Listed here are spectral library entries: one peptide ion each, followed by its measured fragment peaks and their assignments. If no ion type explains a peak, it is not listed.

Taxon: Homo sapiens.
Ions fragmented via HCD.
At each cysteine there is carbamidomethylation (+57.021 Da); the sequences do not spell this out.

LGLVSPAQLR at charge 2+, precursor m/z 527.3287
143.119|892 [a2]
171.114|1227 [b2]
175.120|742 [y1]
185.166|818 [internal LV-CO]
213.161|412 [internal LV]
270.183|457 [internal GLV]
284.199|3132 [b3]
292.681|692 [y5++]
336.198|368 [y6++]
355.273|851 [a4]
383.269|257 [b4]
442.278|807 [y8++]
487.303|277 [y4]
584.356|5185 [y5]
654.357|282 [y6-NH3]
671.388|9999 [y6]
770.456|4421 [y7]
883.542|447 [y8]
940.565|1534 [y9]
Probability: 99%

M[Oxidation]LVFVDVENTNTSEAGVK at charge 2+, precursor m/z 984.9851
197.129|387 [b2-CH4SO]
233.132|3174 [a2]
247.145|579 [internal VF]
261.127|6210 [b2]
296.197|1535 [b3-CH4SO]
303.204|448 [y3]
332.201|569 [a3]
360.195|9999 [b3]
374.240|1647 [y4]
443.264|630 [b4-CH4SO]
479.266|483 [a4]
507.266|2702 [b4]
578.334|562 [a5]
590.312|494 [y6]
606.333|735 [b5]
691.371|573 [y7]
721.359|800 [b6]
1020.494|2285 [y10]
1149.530|3437 [y11]
1248.605|1472 [y12]
1363.643|5288 [y13]
1462.698|2068 [y14]
1609.779|3933 [y15]
Probability: 99%

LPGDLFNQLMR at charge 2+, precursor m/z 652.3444
120.081|3552 [Imm-F]
155.082|412 [internal PG]
175.119|1218 [y1]
183.149|1145 [a2]
270.109|2512 [internal PGD]
306.162|514 [y2]
355.198|1395 [a4]
383.192|2629 [b4]
419.244|1082 [y3]
530.263|507 [internal PGDLF]
586.792|475 [y10-H2O++]
595.803|9999 [y10++]
643.337|1152 [b6]
661.350|2627 [y5]
808.416|4565 [y6]
921.491|2389 [y7]
1036.528|1311 [y8]
1093.549|6855 [y9]
1190.596|2276 [y10]
Probability: 99%

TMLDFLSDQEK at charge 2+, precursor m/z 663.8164
120.081|909 [Imm-F]
129.103|412 [y1-H2O]
147.113|321 [y1]
201.124|382 [internal LS]
205.101|9999 [a2]
217.137|560 [internal ML-CO]
229.118|662 [internal LD]
233.096|7992 [b2]
245.131|235 [internal ML]
258.109|244 [internal QE]
258.145|353 [y2-H2O]
263.102|293 [internal DF]
276.153|382 [y2]
346.180|524 [b3]
360.159|541 [internal MLD]
376.187|1135 [internal LDF]
386.205|601 [y3-H2O]
387.187|815 [y3-NH3]
404.214|1036 [y3]
460.166|330 [internal SDQE]
461.209|843 [b4]
519.242|1242 [y4]
590.262|328 [b5-H2O]
606.273|4748 [y5]
719.357|3618 [y6]
721.354|245 [b6]
866.426|4719 [y7]
963.439|294 [y8-H2O]
964.438|324 [y8-H2O isotope]
981.453|6523 [y8]
1076.525|327 [y9-H2O]
1094.537|7895 [y9]
1225.577|271 [y10]
Probability: 99%